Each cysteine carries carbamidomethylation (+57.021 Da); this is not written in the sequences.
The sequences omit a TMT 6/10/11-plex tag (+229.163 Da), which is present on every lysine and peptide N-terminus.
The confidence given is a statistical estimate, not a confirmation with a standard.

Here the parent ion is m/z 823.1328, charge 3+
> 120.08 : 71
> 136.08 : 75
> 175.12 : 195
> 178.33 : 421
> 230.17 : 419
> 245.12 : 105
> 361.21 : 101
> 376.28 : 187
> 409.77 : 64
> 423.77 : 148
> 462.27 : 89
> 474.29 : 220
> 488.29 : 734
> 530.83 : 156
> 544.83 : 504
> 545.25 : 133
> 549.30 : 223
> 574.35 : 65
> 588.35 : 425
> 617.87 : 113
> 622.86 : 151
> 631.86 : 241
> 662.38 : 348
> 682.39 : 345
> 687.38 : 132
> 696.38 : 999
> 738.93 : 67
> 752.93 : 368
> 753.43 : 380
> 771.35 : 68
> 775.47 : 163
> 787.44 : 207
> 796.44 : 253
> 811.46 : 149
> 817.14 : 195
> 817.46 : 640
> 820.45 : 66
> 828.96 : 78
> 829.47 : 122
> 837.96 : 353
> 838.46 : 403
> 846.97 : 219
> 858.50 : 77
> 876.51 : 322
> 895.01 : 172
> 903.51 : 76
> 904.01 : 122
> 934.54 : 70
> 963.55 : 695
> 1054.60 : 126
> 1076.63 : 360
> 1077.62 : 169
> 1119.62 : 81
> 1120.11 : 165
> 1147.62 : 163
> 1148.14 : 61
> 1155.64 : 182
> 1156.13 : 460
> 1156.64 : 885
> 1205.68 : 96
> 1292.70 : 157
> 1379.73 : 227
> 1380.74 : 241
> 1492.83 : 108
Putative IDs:
* MKQELSSELSTLLSSLSR (near certain)
Modified residues: only the fixed ones | Mass error: -0.1 ppm | Intensity explained: 68% | Backbone bonds with an ion: 14 of 17 | Organism: Homo sapiens | Order not shown by the fragments: K2-Q3, S15-S17
Annotation:
> 120.08 : 71 = ?
> 136.08 : 75 = ?
> 175.12 : 195 = y1
> 178.33 : 421 = ?
> 230.17 : 419 = whole tag
> 245.12 : 105 = y2-NH3
> 361.21 : 101 = b1
> 376.28 : 187 = ?
> 409.77 : 64 = ?
> 423.77 : 148 = b3++
> 462.27 : 89 = y4
> 474.29 : 220 = ?
> 488.29 : 734 = b4++
> 530.83 : 156 = ?
> 544.83 : 504 = b5++
> 545.25 : 133 = ?
> 549.30 : 223 = y5
> 574.35 : 65 = ?
> 588.35 : 425 = b6++
> 617.87 : 113 = ?
> 622.86 : 151 = b7-H2O++
> 631.86 : 241 = b7++
> 662.38 : 348 = y6
> 682.39 : 345 = ?
> 687.38 : 132 = b8-H2O++
> 696.38 : 999 = b8++
> 738.93 : 67 = ?
> 752.93 : 368 = b9++
> 753.43 : 380 = b9++ iso1
> 771.35 : 68 = ?
> 775.47 : 163 = y7
> 787.44 : 207 = b10-H2O++
> 796.44 : 253 = b10++
> 811.46 : 149 = ?
> 817.14 : 195 = prec-H2O+++
> 817.46 : 640 = prec-NH3+++
> 820.45 : 66 = ?
> 828.96 : 78 = ?
> 829.47 : 122 = ?
> 837.96 : 353 = b11-H2O++
> 838.46 : 403 = b11-NH3++
> 846.97 : 219 = b11++
> 858.50 : 77 = y8-H2O
> 876.51 : 322 = y8
> 895.01 : 172 = ?
> 903.51 : 76 = b12++
> 904.01 : 122 = b12++ iso1
> 934.54 : 70 = ?
> 963.55 : 695 = y9
> 1054.60 : 126 = ?
> 1076.63 : 360 = y10
> 1077.62 : 169 = ?
> 1119.62 : 81 = ?
> 1120.11 : 165 = ?
> 1147.62 : 163 = ?
> 1148.14 : 61 = ?
> 1155.64 : 182 = ?
> 1156.13 : 460 = ?
> 1156.64 : 885 = ?
> 1205.68 : 96 = y11
> 1292.70 : 157 = y12
> 1379.73 : 227 = y13
> 1380.74 : 241 = y13 iso1
> 1492.83 : 108 = y14

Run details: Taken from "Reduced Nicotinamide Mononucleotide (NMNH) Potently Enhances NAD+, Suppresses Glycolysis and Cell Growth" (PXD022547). organism=Homo sapiens. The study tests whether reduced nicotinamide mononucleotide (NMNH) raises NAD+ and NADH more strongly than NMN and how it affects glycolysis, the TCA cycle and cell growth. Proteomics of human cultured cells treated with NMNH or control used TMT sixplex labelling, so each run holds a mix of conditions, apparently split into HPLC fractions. Conditions of this sample: material: cultured cells. The protein sample was treated with trypsin for digestion. The mass spectrometer used was Orbitrap Fusion Lumos, with HCD as the fragmentation method.